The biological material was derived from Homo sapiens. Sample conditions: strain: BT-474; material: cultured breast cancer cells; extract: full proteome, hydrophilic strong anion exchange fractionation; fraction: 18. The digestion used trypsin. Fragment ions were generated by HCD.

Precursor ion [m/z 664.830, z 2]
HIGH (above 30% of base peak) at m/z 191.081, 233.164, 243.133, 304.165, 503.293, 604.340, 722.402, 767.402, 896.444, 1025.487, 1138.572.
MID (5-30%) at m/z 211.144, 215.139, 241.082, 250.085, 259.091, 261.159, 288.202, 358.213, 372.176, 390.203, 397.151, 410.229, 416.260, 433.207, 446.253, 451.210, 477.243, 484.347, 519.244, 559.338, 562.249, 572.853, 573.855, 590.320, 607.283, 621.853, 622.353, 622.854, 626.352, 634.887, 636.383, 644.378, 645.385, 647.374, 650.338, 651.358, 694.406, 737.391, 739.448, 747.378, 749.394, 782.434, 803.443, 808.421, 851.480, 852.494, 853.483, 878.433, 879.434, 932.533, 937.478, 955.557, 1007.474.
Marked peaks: y2 +LR = 288.202 | y3 +Q = 416.260 | y4 +S = 503.293 | y5 +T = 604.340 | y6 +Y = 767.402 | y7 +E = 896.444 | y8 +E = 1025.487 | y9 +L = 1138.572 | b1 +[Carbamyl]-F = 191.081 | b2 +L = 304.165 | b3 +E = 433.207 | b4 +E = 562.249 | y6-18 = 749.394 | y7-18 = 878.433 | y8-18 = 1007.474 | internal LE-28 = 215.139 | internal EE-18 = 241.082 | internal LE = 243.133 | internal EE = 259.091 | internal LEE = 372.176
Peptide call: [Carbamyl]-FLEEYTSQLR, 99%
PTMs: carbamylation on the N-terminus
Monoisotopic mass: 1327.6408 Da
Share of listed intensity explained: 60%
Bond coverage: 8 of 9
Protein match: WASH complex subunit 4 (WASHC4, Q2M389)
Protein's organism: Homo sapiens
Neutral mass: 1327.645 Da